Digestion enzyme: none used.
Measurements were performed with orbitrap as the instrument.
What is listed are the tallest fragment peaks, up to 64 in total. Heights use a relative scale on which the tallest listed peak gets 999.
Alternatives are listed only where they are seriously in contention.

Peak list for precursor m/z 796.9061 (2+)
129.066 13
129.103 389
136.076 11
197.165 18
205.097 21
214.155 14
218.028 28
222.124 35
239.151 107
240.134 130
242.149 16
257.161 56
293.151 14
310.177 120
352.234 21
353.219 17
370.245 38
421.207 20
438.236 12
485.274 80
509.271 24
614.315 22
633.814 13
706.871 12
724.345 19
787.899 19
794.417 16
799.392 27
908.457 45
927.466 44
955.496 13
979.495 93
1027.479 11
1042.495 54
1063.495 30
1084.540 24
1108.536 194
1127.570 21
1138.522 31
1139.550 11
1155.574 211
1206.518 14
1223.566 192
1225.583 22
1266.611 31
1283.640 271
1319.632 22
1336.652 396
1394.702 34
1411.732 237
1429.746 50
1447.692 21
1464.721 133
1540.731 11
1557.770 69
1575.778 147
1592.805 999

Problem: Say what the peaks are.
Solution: 1592.805 (prec), 1336.652 (y11), 1283.640 (b11), 1411.732 (b12), 1155.574 (b10), 1108.536 (y9), 1223.566 (y10), 1464.721 (y12), 240.134 (b2-NH3), 310.177 (y2), 239.151 (b2-H2O), 979.495 (y8), 485.274 (b4), 257.161 (b2), 908.457 (y7), 370.245 (b3), 1394.702 (b12-NH3), 1266.611 (b11-NH3), 799.392 (b7), 1084.540 (b9), 509.271 (y4), 614.315 (b5), 1319.632 (y11-NH3), 352.234 (b3-H2O), 1447.692 (y12-NH3), 421.207 (y3-NH3), 787.899 (prec-H2O++), 724.345 (y12-NH3++), 353.219 (b3-NH3), 794.417 (y6), 242.149 (int(QL)), 293.151 (y2-NH3), 214.155 (int(QL-CO)), 633.814 (b11-NH3++), 955.496 (b8), 438.236 (y3), 136.076 (Y immonium)

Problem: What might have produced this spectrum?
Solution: KQLDEANREAQKY
P(correct): 99%

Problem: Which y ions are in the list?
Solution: y2, y3, y4, y6, y7, y8, y9, y10, y11 and y12.

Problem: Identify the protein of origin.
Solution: GA-binding protein subunit beta-1 (GABPB1, Q06547), residues 352 to 364.

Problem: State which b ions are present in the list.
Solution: b2, b3, b4, b5, b7, b8, b9, b10, b11 and b12.